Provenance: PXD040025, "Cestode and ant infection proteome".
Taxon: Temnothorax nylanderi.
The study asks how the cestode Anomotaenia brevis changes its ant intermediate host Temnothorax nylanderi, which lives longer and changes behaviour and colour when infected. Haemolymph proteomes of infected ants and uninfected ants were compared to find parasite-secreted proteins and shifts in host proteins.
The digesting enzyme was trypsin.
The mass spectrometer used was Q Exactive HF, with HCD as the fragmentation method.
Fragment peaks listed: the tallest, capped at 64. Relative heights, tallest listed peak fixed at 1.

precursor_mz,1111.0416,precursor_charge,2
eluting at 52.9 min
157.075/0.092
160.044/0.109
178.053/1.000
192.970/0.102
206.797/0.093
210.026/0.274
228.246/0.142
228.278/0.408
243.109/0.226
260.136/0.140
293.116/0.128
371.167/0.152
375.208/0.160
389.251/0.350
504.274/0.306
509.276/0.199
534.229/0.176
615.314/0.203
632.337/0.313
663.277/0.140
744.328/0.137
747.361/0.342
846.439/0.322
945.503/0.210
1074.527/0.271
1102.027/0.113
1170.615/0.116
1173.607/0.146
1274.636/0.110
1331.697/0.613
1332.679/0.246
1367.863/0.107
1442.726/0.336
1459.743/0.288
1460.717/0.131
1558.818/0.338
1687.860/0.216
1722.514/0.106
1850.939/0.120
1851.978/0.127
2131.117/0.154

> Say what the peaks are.
389.251 -> y4, 504.274 -> y5, 632.337 -> y6, 747.361 -> y7, 846.439 -> y8, 945.503 -> y9, 1074.527 -> y10, 1173.607 -> y11, 1274.636 -> y12, 1331.697 -> y13, 1459.743 -> y14, 1558.818 -> y15, 1687.860 -> y16, 1850.939 -> y17, 243.109 -> b3, 371.167 -> b4, 534.229 -> b5, 663.277 -> b6, 615.314 -> y6-NH3, 1442.726 -> y14-NH3, 744.328 -> b7-H2O, 1102.027 -> precursor-H2O^2, 293.116 -> internal YE

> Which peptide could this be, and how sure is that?
GGQQYEVQGTVEVVDQDGGKK
Estimated probability: 99%